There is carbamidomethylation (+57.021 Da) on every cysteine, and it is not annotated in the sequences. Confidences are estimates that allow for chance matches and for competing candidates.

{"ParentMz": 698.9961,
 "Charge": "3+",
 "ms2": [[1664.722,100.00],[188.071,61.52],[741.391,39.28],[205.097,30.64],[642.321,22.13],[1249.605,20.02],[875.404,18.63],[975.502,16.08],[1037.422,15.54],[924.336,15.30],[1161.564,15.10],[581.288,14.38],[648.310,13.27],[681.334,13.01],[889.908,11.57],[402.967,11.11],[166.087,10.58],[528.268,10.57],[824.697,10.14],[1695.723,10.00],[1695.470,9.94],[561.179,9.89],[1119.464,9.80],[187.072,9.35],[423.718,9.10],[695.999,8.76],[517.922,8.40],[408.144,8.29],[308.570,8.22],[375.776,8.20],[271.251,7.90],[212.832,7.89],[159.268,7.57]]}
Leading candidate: DRIQEVPHEGPMCDLLW (90%)
Error: +0.1 ppm | Backbone bonds with an ion: 6 of 16 | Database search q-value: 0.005 | Measured neutral mass: 2093.966 Da | Residues whose order the peaks leave open: D1-E5, P7-H8, E9-G10, P11-D14
Marked peaks: 187.072: int EG | 205.097: y1 | 581.288: b10++ | 642.321: b5 | 741.391: b6 | 975.502: b8 | 1161.564: b10 | 1664.722: b14

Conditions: Sample: Caenorhabditis elegans. Conditions of this sample: strain: syp-4::ha(ie29); gfp::cosa-1(meIs8); genotype: HA-tagged SYP-4, GFP-tagged COSA-1; material: meiotic nuclei from germline; time: young adult (48 hours after L1); medium: peptone-enriched nematode growth medium with E. coli OP50; treatment: bait: anti-HA antibody (SYP-4::HA); extract: anti-HA immunoprecipitation, in-gel digestion. Protein digestion was performed with chymotrypsin.